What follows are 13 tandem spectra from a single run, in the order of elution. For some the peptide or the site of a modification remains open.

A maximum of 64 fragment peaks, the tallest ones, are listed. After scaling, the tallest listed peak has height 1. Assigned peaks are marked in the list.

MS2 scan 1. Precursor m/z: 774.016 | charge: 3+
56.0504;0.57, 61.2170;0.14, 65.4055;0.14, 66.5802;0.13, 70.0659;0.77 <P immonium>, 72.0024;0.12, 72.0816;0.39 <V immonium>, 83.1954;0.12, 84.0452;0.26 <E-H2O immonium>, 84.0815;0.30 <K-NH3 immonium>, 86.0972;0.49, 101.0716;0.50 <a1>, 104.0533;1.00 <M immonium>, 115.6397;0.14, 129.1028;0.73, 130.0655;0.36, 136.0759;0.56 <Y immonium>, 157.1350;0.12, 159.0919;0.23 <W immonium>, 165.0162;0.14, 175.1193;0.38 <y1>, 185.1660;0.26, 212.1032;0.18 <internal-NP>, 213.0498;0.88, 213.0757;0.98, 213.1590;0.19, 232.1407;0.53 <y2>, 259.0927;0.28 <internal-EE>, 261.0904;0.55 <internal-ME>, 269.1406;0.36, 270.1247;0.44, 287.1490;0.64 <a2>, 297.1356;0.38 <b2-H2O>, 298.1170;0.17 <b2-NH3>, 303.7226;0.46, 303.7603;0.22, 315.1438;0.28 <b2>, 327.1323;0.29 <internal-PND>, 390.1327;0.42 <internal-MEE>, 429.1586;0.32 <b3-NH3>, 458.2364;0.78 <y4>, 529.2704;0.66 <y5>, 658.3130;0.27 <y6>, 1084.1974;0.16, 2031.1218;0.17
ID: QWMEEVKNPNDQYEAPEGR
Estimated probability: 0.90
Monoisotopic mass: 2319.0226 Da; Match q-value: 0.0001

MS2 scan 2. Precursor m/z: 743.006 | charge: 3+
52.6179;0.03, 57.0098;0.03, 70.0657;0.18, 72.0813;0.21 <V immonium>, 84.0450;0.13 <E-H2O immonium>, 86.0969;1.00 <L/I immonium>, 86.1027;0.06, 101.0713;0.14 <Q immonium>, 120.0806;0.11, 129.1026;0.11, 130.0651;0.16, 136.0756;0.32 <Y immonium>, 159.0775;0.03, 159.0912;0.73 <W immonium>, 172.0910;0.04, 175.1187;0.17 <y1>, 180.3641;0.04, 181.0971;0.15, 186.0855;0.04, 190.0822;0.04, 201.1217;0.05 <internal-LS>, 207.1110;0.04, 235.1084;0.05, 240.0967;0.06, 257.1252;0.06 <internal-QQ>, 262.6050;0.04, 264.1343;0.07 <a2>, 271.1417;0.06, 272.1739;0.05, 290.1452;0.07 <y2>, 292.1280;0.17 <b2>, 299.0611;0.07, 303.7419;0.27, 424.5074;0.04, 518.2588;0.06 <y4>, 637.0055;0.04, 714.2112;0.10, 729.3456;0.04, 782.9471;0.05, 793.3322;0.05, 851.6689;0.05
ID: YQSGDQQQWLLSGAM(+15.99)VEDR
Estimated probability: 0.60

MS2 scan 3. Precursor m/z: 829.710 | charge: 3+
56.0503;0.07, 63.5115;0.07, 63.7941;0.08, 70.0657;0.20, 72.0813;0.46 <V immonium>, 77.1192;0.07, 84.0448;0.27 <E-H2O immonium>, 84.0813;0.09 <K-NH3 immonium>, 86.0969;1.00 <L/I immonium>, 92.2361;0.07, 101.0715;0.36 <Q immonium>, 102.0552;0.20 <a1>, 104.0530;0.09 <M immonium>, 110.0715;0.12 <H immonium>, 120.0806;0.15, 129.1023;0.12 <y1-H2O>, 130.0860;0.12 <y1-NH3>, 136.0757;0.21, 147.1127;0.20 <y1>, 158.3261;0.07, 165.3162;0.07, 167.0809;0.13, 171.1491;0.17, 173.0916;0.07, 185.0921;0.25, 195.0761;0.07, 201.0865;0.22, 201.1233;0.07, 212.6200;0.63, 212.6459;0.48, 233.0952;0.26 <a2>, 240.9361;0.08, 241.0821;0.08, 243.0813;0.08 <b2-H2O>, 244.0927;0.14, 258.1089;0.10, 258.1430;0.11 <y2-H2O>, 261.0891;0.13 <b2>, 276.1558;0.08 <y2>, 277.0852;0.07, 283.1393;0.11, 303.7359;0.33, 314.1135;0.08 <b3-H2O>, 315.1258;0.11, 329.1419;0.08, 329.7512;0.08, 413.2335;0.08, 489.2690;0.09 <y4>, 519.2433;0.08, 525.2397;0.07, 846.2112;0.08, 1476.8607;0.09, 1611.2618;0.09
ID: EMAEM(+15.99)GVHNVQEAIDQAENVEK
Estimated probability: 0.60

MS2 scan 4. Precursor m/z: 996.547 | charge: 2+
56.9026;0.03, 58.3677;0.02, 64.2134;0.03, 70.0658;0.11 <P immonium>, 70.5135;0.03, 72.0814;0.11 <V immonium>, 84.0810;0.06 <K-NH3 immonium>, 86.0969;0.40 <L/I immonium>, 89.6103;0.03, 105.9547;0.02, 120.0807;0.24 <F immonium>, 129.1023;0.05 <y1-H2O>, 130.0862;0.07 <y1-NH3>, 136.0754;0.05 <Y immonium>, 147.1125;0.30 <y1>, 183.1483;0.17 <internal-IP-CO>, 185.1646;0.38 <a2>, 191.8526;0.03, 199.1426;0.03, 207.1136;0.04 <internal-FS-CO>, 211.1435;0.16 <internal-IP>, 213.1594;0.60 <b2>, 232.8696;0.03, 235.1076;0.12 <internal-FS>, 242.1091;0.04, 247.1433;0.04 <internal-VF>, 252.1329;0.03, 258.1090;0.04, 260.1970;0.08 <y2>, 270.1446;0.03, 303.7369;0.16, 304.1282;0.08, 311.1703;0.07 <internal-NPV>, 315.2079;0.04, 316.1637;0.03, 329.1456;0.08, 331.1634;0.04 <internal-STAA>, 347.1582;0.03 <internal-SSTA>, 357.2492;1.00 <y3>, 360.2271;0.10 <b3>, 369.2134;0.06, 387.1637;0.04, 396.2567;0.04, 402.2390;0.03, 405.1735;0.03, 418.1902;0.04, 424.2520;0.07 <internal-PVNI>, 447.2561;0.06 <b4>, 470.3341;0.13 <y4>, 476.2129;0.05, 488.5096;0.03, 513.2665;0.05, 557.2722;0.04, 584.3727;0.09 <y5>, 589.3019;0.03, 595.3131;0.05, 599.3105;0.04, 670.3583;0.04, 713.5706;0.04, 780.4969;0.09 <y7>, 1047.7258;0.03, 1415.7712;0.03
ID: IVFSSTAATYGNPVNIPIK
Estimated probability: 0.99
Monoisotopic mass: 1991.0728 Da; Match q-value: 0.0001

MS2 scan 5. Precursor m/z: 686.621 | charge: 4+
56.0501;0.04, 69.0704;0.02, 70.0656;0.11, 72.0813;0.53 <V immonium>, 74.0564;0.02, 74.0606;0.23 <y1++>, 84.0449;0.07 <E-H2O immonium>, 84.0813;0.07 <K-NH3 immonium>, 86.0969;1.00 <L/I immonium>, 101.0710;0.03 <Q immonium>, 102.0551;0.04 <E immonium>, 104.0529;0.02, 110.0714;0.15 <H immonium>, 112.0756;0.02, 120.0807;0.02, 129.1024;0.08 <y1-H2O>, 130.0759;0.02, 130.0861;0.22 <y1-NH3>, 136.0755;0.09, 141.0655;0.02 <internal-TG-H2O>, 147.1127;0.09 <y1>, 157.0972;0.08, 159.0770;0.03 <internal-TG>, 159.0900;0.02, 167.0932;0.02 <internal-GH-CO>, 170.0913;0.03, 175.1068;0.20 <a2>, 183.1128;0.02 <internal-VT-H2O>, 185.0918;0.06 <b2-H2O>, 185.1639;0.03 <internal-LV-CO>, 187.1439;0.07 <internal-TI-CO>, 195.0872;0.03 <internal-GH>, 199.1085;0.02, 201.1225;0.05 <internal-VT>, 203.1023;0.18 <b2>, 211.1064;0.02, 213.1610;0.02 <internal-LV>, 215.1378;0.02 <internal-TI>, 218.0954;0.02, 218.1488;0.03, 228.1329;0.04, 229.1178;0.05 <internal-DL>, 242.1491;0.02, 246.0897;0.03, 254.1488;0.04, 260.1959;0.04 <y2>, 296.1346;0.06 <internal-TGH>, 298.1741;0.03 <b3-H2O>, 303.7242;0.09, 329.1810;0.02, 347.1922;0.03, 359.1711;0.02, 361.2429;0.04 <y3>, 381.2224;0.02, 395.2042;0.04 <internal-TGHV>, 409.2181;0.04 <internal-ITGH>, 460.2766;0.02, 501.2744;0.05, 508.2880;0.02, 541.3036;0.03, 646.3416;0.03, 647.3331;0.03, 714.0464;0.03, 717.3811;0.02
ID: TTITGHVTTTDLALHQHDLVVETLK
Estimated probability: 0.60

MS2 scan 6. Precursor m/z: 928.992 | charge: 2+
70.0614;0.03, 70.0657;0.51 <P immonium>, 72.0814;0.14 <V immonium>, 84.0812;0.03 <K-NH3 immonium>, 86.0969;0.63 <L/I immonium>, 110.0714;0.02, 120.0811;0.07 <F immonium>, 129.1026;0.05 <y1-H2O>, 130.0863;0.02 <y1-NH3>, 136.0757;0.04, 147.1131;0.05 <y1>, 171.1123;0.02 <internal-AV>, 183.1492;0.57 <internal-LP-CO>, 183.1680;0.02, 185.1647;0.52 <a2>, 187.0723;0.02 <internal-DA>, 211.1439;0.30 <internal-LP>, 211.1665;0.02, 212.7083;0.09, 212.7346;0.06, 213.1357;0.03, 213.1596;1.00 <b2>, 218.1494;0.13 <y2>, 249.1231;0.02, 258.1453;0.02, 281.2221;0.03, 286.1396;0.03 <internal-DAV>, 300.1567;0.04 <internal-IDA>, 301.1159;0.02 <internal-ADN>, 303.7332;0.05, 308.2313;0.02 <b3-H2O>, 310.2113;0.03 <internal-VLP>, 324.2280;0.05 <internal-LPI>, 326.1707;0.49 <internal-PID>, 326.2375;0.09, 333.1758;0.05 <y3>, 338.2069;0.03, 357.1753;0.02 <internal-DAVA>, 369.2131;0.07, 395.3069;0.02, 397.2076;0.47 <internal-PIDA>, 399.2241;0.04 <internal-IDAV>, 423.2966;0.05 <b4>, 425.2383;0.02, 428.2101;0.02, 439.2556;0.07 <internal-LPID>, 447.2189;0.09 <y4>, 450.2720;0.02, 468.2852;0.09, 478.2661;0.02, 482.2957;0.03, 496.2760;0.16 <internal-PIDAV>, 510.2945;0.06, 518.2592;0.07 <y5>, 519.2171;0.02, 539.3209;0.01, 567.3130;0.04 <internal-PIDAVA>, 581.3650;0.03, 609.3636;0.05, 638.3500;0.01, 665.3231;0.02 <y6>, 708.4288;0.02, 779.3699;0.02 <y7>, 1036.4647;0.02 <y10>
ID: LVLPIDAVAADNFANDAK
Estimated probability: 0.99
Monoisotopic mass: 1855.9680 Da; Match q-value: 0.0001

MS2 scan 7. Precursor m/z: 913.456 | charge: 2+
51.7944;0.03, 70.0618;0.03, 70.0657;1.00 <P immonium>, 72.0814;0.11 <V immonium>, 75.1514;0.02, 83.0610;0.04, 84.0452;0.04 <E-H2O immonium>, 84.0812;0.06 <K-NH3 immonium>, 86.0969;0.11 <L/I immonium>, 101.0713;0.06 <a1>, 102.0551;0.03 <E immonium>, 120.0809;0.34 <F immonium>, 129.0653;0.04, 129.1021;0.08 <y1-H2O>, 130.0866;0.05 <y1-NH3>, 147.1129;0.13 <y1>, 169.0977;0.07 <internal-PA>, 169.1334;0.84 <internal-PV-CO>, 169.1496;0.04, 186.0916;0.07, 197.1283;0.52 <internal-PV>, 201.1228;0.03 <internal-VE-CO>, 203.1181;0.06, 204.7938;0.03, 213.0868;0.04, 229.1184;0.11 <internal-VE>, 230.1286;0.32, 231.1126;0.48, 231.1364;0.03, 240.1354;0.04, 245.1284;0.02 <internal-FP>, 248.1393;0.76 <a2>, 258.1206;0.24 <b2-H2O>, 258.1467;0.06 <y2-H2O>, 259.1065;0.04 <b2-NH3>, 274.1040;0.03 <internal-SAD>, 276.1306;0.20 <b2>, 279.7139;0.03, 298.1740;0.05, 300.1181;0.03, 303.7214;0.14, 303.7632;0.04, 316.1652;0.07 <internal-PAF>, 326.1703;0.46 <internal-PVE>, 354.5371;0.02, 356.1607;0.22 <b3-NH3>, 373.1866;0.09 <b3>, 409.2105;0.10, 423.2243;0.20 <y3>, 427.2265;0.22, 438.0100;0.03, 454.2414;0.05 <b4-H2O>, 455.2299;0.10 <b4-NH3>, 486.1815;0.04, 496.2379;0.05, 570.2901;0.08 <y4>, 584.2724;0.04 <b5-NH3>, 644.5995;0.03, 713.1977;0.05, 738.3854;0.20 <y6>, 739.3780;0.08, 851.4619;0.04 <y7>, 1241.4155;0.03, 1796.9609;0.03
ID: QFPVETSADLPAFFEK
Estimated probability: 0.90
Monoisotopic mass: 1824.8934 Da; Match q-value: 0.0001

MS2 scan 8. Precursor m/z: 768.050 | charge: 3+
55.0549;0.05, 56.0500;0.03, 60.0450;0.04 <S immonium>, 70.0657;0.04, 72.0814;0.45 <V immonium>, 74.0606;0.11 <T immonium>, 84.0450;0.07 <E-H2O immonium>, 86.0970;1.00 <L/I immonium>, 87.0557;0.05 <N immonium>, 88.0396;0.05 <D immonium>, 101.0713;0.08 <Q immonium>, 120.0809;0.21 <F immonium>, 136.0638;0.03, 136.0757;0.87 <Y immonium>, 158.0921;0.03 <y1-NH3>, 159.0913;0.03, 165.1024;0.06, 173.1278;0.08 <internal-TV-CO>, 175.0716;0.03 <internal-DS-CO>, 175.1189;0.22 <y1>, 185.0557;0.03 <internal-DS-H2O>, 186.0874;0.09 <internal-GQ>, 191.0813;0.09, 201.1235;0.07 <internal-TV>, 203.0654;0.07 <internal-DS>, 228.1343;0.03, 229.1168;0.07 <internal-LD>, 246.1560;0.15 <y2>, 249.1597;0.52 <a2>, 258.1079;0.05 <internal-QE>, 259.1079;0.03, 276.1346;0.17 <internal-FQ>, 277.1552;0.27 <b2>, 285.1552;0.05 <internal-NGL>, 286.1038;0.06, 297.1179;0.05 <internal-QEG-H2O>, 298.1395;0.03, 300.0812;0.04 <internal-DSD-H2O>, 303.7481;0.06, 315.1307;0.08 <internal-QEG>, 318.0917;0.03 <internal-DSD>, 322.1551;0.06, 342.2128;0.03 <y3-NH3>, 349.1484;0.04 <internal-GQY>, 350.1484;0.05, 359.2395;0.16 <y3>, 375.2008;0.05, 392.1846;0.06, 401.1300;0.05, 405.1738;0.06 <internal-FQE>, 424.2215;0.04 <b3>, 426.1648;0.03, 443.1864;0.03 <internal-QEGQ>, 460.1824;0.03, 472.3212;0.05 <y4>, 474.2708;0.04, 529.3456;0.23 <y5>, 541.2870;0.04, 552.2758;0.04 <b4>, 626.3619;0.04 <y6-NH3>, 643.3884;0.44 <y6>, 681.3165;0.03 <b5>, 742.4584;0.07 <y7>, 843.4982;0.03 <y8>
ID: YIFQEGQYLDSDTVNGLLAR
Estimated probability: 0.99
Monoisotopic mass: 2301.1277 Da; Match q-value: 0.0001

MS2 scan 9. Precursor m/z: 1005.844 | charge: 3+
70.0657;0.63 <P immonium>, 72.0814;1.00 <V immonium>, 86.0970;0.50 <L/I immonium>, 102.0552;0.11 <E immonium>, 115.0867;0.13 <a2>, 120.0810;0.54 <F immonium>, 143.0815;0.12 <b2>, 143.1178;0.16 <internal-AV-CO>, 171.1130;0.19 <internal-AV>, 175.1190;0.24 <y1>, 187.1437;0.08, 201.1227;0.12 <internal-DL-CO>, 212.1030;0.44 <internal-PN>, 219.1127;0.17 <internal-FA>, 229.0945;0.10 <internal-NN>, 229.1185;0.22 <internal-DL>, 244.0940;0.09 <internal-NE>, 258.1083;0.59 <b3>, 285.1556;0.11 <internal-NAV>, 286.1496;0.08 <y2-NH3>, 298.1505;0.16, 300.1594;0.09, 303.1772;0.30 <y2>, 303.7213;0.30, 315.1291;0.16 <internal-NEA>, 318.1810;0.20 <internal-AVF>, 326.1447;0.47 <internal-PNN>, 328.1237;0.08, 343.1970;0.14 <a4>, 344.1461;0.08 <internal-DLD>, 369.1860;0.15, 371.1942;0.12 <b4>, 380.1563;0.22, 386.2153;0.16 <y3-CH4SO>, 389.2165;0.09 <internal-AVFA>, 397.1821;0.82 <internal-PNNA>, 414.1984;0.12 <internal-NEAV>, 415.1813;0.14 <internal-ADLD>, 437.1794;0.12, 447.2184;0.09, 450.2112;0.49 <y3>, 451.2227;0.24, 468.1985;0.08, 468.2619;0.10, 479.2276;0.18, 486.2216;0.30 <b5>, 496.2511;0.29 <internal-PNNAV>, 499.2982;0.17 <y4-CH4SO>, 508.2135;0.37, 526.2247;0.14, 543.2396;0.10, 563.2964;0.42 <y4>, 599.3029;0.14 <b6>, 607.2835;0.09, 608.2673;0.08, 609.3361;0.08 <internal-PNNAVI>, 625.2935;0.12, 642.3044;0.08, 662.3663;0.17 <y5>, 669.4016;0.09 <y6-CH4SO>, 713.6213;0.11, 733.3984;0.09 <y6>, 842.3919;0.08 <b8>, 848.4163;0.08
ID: AADLDLNEAVFAVEPNNAVITDAVLM(+15.99)QR
Estimated probability: 0.90
Monoisotopic mass: 3014.5019 Da; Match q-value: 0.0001

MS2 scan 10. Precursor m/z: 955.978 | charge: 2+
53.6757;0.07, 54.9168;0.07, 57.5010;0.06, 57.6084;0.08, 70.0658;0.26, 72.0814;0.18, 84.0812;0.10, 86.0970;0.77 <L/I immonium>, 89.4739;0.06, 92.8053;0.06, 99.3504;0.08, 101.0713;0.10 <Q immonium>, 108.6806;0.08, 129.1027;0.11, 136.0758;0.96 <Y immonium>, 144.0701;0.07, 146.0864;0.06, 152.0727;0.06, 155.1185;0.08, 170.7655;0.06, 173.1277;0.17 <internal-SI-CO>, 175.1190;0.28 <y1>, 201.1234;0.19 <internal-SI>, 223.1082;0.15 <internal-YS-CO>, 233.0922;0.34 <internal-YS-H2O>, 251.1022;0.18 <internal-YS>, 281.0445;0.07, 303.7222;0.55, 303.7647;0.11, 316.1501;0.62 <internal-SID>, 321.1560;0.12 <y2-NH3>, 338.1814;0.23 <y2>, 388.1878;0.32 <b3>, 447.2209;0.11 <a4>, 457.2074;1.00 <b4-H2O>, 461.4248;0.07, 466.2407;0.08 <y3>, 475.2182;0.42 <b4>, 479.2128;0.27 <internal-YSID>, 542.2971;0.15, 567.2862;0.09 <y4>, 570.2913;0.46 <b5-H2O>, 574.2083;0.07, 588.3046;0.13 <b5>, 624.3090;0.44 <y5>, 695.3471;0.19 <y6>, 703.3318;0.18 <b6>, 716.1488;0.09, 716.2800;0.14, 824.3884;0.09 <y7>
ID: (-17.03)-QIYSIDISALEAGTQYR
Estimated probability: 0.99
Monoisotopic mass: 1909.9422 Da; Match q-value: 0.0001

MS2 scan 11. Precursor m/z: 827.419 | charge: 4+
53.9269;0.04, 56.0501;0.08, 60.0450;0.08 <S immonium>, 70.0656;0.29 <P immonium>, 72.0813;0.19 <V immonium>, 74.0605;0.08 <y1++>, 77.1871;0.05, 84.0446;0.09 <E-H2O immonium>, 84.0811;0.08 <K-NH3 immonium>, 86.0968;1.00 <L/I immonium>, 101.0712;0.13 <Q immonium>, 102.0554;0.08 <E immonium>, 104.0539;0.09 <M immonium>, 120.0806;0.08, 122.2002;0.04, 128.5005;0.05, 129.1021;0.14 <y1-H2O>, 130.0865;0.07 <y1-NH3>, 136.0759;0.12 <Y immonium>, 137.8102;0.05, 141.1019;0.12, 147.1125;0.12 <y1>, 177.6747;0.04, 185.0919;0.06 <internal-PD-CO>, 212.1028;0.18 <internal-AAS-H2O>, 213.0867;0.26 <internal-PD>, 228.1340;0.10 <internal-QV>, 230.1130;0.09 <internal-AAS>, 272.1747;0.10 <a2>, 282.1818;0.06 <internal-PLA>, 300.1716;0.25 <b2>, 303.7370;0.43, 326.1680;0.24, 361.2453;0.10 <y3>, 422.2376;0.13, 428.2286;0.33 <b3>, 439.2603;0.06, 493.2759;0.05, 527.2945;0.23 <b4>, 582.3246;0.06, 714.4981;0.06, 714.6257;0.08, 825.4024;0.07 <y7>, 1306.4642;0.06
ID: IWQVPLAASAASAPDLLTTESMDLGDYETLK
Estimated probability: 0.60

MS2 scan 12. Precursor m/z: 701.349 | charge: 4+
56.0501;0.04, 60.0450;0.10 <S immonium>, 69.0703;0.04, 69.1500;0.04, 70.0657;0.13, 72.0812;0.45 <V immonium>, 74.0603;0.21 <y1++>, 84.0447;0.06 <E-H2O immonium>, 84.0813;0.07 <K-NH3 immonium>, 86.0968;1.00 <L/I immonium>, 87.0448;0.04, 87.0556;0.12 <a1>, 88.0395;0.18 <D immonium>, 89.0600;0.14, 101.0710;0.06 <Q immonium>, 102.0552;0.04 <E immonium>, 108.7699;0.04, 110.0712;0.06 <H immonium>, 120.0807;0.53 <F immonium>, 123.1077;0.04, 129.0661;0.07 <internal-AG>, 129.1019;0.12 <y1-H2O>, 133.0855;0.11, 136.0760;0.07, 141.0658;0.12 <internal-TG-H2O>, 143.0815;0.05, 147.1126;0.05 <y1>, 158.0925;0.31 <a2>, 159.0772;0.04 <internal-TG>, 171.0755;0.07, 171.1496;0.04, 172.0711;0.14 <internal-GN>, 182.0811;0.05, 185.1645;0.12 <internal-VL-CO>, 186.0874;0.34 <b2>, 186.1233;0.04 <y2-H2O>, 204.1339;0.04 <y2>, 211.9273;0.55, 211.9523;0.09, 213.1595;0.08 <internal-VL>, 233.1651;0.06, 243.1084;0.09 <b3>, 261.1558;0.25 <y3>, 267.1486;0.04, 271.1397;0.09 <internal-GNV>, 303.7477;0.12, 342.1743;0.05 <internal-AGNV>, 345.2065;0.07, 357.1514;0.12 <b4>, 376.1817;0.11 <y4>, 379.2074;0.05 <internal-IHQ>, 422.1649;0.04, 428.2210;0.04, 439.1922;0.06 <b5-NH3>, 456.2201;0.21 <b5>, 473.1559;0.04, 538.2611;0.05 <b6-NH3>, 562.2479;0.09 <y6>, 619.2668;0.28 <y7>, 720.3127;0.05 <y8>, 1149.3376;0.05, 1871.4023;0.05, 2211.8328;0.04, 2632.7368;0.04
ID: NAGNVVLFFDEIHQILGAGSTGGEDGGK
Estimated probability: 0.90
Monoisotopic mass: 2801.3620 Da; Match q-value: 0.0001

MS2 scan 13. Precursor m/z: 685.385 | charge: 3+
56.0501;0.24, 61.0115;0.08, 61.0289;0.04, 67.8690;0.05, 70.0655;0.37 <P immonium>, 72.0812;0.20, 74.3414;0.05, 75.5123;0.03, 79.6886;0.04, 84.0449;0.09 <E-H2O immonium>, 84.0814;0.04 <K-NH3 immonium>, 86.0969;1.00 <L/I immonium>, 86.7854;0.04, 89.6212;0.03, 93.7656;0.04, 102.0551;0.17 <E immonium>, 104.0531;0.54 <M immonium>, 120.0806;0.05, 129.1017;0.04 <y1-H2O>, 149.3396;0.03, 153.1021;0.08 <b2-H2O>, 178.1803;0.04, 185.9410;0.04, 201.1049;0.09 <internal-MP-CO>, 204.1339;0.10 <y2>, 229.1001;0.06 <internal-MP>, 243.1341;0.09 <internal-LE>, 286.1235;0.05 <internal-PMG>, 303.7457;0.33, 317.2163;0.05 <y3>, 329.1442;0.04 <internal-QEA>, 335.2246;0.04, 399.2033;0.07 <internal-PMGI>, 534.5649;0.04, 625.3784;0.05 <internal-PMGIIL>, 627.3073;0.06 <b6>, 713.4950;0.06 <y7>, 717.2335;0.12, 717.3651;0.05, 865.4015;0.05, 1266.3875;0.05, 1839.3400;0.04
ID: LGQQEAILEMPMGIILLGK
Estimated probability: 0.60

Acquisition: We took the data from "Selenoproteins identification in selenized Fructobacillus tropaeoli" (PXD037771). Organism of origin: Fructobacillus tropaeoli. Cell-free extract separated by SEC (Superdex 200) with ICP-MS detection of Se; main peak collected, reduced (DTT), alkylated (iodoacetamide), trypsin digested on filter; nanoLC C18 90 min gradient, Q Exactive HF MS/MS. Sample details: strain: CRL 2034; material: cell-free extract; medium: MRSf; time: 24 h growth; extract: size-exclusion chromatography selenium peak fraction, trypsin digest. Cleavage enzyme: trypsin. Instrument = Q Exactive HF; fragmentation = HCD.